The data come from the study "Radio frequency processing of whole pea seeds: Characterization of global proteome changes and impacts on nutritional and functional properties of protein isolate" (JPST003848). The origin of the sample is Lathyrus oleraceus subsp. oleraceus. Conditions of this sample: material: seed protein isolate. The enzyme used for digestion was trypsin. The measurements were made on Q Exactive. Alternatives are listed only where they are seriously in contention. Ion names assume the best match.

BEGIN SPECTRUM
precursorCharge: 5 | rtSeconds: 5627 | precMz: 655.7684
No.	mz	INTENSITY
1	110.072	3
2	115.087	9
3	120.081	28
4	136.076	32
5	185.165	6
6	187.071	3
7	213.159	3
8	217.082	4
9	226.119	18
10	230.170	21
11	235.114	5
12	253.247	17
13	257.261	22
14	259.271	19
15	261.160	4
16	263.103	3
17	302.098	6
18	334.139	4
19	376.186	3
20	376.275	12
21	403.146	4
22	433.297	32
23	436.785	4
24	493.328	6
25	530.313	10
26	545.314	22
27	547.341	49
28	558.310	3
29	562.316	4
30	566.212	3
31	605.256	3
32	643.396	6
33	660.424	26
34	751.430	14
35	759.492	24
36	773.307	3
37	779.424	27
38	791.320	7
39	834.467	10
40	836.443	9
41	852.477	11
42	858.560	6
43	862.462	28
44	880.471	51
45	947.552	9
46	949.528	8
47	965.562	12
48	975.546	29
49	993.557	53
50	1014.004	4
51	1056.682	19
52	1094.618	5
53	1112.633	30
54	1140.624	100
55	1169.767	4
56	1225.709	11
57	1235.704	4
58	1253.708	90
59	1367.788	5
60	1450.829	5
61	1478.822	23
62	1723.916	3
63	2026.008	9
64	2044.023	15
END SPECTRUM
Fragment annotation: 376.275 = y1; 433.297 = y2; 547.341 = y3; 660.424 = y4; 759.492 = y5; 858.560 = y6; 545.314 = b2; 779.424 = b4; 880.471 = b5; 993.557 = b6; 1140.624 = b7; 1253.708 = b8; 1478.822 = b10; 2044.023 = b15; 530.313 = y3-NH3; 643.396 = y4-NH3; 862.462 = b5-H2O; 975.546 = b6-H2O; 1235.704 = b8-H2O; 2026.008 = b15-H2O; 1014.004 = b15-NH3++; 751.430 = a4; 852.477 = a5; 965.562 = a6; 1112.633 = a7; 1225.709 = a8; 1450.829 = a10; 185.165 = internal LV-CO; 187.071 = internal DA; 213.159 = internal LV; 217.082 = internal TD; 226.119 = internal PQ; 261.160 = internal LF; 263.103 = internal DF; 302.098 = internal DAD; 334.139 = internal ADF; 376.186 = internal DFI; 403.146 = internal TDAD; 605.256 = internal PQYTD; 110.072 = immonium H; 120.081 = immonium F; 136.076 = immonium Y; 230.170 = tag ion
Matches:
- (+229.16)-SK(+100.02)PHTLFLPQYTDADFILVVLNGK(+229.16) (probable)
Modified residues: a TMT 6/10/11-plex tag on the N-terminus, succinylation on K2 and a TMT 6/10/11-plex tag on K24; Precursor mass error: +0.0 ppm; Protein: Vicilin 47k (vc-2, D3VNE2); Location: 76-99; Order taken from the database: S1-K2, P3-H4, P9-Q10, Y11-D15, F16-L18